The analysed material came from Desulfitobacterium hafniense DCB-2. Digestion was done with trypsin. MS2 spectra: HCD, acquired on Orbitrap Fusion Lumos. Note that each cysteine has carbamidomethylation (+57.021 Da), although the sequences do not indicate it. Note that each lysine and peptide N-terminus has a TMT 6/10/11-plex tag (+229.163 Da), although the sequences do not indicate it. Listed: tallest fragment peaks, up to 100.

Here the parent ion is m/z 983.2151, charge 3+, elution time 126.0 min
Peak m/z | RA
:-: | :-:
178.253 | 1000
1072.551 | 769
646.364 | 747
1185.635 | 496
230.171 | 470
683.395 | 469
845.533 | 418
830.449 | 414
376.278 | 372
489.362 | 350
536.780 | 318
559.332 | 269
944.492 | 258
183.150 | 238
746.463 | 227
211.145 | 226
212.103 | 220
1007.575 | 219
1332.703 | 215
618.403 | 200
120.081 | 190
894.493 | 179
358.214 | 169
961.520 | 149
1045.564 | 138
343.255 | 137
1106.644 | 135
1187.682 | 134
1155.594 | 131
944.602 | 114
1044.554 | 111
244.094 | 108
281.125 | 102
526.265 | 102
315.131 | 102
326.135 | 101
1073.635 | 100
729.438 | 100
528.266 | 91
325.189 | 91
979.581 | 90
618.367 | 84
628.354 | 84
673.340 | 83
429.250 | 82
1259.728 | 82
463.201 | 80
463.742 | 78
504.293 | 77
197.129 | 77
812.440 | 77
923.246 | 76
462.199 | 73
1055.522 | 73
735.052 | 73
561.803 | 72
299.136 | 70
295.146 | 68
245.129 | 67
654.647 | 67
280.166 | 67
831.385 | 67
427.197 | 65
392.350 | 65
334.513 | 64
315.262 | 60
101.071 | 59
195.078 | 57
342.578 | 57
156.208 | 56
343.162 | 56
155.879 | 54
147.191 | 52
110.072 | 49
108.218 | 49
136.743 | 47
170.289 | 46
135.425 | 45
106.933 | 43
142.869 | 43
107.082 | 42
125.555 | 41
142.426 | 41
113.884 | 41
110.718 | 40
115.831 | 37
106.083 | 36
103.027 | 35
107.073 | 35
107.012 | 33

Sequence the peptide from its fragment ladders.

For precursor m/z 983.2151 and charge 3+: neutral mass 2946.623 Da.

From a start of water plus a proton (19.018), the y ions read from the C-terminal end:
y1 376.278: +357.260 = K(+229.16)
y2 489.362: +113.084 = L/I
y3 618.403: +129.041 = E
y4 746.463: +128.060 = Q
y5 845.533: +99.070 = V
y6 944.602: +99.069 = V
y7 1073.635: +129.033 = E
y8 1187.682: +114.047 = N
Spacing between the final y ion and MH+: 1759.95 = a gap (residues unknown)

b series, reading in from the N-terminus, initial value a proton (1.007):
b1 343.255: +342.248 = L/I with the terminal +229.16
b3 559.332: +216.077 = perhaps D + T, or E + S (order unknown)
b4 646.364: +87.032 = S
b6 830.449: +184.085 = perhaps P + S (order unknown)
b7 944.492: +114.043 = N
b8 1072.551: +128.059 = Q
b9 1185.635: +113.084 = L/I
b10 1332.703: +147.068 = F

From b 1332.703, y 1187.682 and the neutral mass: 428.25 = a gap (residues unknown)

Together the steps give L{216.077}S{184.085}NQLF{428.25}NEVVQELK, with each open stretch written as its mass. L is written for L/I.

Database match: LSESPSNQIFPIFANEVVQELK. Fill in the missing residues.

- SE: calculated 216.075, observed 216.077
- PS: calculated 184.085, observed 184.085
- PIFA: calculated 428.242, observed 428.25
Total: 2946.611 Da calculated, 2946.623 Da from the precursor.

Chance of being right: 0.99
Assigned peaks: 101.071: imm. Q, 120.081: imm. F, 183.150: internal PI-CO, 211.145: internal PI, 230.171: intact tag, 244.094: internal NE, 245.129: internal FP, 281.125: internal PSN-H2O, 299.136: internal PSN, 315.131: internal ANE, 315.262: a1+, 343.162: internal NEV, 343.255: b1+, 358.214: internal IFP, 376.278: y1+, 427.197: internal PSNQ, 429.250: internal PIFA, 462.199: internal FANE, 489.362: y2+, 559.332: b3+, 618.367: a4+, 618.403: y3+, 628.354: b4-H2O+, 646.364: b4+, 729.438: y4-NH3+, 746.463: y4+, 812.440: b6-H2O+, 830.449: b6+, 845.533: y5+, 944.492: b7+, 944.602: y6+, 1044.554: a8+, 1045.564: a8+ iso1, 1055.522: b8-NH3+, 1072.551: b8+, 1073.635: y7+, 1185.635: b9+, 1187.682: y8+, 1332.703: b10+